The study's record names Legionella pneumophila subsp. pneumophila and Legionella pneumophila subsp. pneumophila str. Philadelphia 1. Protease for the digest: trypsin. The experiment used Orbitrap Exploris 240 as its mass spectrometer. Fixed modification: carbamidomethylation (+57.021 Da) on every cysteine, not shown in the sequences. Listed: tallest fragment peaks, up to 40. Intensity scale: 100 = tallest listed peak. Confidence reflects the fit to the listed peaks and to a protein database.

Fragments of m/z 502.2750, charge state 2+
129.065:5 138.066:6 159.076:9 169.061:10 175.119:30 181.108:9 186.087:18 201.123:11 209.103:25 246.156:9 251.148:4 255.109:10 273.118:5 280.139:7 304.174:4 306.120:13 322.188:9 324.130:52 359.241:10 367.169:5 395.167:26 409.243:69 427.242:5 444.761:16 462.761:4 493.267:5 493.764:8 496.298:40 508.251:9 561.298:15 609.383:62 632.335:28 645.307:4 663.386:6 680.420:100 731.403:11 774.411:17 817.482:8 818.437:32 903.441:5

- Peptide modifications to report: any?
  No, nothing to report.

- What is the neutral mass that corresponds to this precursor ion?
  Taking the proton mass 1.00728 off the m/z and then multiplying by 2 gives 1002.535 Da.

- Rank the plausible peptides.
  DAHALHLAR (0.99)

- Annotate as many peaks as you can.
  a2 159.076
b2-18 169.061
y1 175.119
internal AH-28 181.108
internal AH 209.103
y2 246.156
internal LH 251.148
internal AHA 280.139
b3-18 306.120
internal HAL 322.188
b3 324.130
y3 359.241
a4 367.169
b4 395.167
y7^2 409.243
y8^2 444.761
p-18^2 493.267
p-17^2 493.764
y4 496.298
b5 508.251
y5 609.383
b6 645.307
y6 680.420
y7 817.482

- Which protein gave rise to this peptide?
  Propionyl CoA carboxylase beta subunit (lpg1827, Q5ZUH1, Legionella pneumophila), residues 252 to 260.

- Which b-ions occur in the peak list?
  b3, b4, b5 and b6.

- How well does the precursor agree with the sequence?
  A theoretical m/z of 502.2752 puts the error at -0.5 ppm.